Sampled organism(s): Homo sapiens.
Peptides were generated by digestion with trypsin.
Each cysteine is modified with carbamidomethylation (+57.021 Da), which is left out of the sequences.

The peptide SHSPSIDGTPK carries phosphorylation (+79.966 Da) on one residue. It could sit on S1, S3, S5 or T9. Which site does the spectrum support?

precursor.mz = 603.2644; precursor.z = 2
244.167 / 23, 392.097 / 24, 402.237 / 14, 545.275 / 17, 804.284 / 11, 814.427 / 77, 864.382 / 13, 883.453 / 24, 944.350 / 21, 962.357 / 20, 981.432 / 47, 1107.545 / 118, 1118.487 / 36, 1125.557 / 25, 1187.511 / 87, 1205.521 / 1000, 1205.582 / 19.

Supporting ion data: y9 at 981.432 and y10 at 1118.487. Fit: S3, not S1. Supporting ion data: b3 at 392.097 and y8 at 814.427. Fit: S3, not S5. On the basis of b3 at 392.097, y4 at 402.237 and y8 at 814.427, the site that fits is S3, not T9. Position of the modification: S3. Written out: SHS(+79.97)PSIDGTPK.

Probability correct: 0.99
Fragment matches: p 1205.521, y8 814.427, y9 981.432, y10 1118.487, y9-H3PO4 883.453, b3 392.097, y2 244.167, b9-H2O 944.350, b9 962.357, y4 402.237, b9-H3PO4 864.382, b7 804.284